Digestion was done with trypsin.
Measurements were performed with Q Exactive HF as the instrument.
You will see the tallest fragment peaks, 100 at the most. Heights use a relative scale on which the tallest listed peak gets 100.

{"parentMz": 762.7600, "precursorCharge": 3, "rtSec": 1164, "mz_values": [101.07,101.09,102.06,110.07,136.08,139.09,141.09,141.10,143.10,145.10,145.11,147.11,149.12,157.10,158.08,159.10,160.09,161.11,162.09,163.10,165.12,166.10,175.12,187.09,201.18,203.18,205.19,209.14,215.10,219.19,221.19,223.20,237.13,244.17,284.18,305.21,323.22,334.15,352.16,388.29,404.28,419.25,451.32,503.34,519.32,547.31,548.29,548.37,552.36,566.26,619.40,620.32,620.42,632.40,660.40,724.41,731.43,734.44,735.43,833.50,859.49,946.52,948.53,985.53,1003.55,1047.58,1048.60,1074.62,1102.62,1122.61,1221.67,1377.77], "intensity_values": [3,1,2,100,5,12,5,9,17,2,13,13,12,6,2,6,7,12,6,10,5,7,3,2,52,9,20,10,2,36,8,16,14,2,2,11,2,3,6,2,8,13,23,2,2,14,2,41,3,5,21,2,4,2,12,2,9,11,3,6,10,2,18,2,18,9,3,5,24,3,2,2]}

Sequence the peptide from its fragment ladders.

The precursor appears at m/z 762.7600 with charge 3+; its neutral mass is 2285.258 Da.

Reading from the C-terminal end, the y series starts at water plus a proton (19.018):
y1 451.32: +432.30 = K(+304.21)
y2 548.37: +97.05 = P
y3 619.40: +71.03 = A
y4 734.44: +115.04 = D
y5 833.50: +99.06 = V
y6 948.53: +115.03 = D
y7 1047.58: +99.05 = V
Taking the last y ion from MH+ leaves 1238.69 = an unassigned stretch

b series, read from the N-terminus, starting from a proton (1.007):
b1 419.25: +418.24 = N with the terminal +304.21
b2 547.31: +128.06 = Q
b3 660.40: +113.09 = L/I
b4 731.43: +71.03 = A
b5 859.49: +128.06 = Q
b6 946.52: +87.03 = S
b7 1003.55: +57.03 = G
b8 1102.62: +99.07 = V

From b 1102.62, y 1047.58 and the neutral mass: 137.07 = H

Matched peptide: [iTRAQ8plex]-NQIAQSGVHVDVDAPK[iTRAQ8plex]. Calculated mass: 2285.259 Da. Telling L from I takes more than these masses.

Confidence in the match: high, 99%
Peaks accounted for:
mz,ion
101.07,imm Q
110.07,imm H
157.10,int GV
209.14,int VH-CO
215.10,int VD
237.13,int VH
305.21,tag ion
352.16,int HVD
419.25,b1
451.32,y1
519.32,a2
547.31,b2
548.37,y2
619.40,y3
632.40,a3
660.40,b3
731.43,b4
734.44,y4
833.50,y5
859.49,b5
946.52,b6
948.53,y6
985.53,b7-H2O
1003.55,b7
1047.58,y7
1074.62,a8
1102.62,b8
1221.67,b9-H2O